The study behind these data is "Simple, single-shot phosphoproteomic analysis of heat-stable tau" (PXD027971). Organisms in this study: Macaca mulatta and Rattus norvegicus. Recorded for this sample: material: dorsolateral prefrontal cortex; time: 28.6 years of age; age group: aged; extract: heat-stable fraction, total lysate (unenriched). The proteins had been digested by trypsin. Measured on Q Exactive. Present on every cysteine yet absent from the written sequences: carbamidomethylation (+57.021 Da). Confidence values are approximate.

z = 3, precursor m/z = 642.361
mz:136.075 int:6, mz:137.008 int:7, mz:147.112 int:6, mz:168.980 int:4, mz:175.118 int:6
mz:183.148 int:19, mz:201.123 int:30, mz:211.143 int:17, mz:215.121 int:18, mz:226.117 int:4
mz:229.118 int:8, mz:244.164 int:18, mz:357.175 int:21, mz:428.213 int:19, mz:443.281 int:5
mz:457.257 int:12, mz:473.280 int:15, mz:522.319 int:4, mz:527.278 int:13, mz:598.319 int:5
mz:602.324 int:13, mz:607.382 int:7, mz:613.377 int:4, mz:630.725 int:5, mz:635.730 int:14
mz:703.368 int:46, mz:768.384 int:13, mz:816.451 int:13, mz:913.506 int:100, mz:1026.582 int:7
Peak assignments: [(175.118, "y1 +R"), (473.280, "y4 +ANL"), (602.324, "y5 +E"), (703.368, "y6 +T"), (816.451, "y7 +L"), (913.506, "y8 +P"), (457.257, "y8(2+)"), (1026.582, "y9 +L"), (229.118, "b2 +DI"), (357.175, "b3 +Q"), (428.213, "b4 +A"), (527.278, "b5 +V"), (598.319, "b6 +A"), (768.384, "b8-18"), (201.123, "a2"), (183.148, "internal LP-28"), (211.143, "internal LP")]
Proposed sequence: DIQAVATSLLPLTEANLR
Estimated probability: 99%
Elemental formula: C84H145N23O28
Share of listed intensity explained: 78%
Bond coverage: 12 of 17
Neutral mass: 1924.061 Da
Order not fixed by the main ion series: D1-I2, T7-L9, A15-L17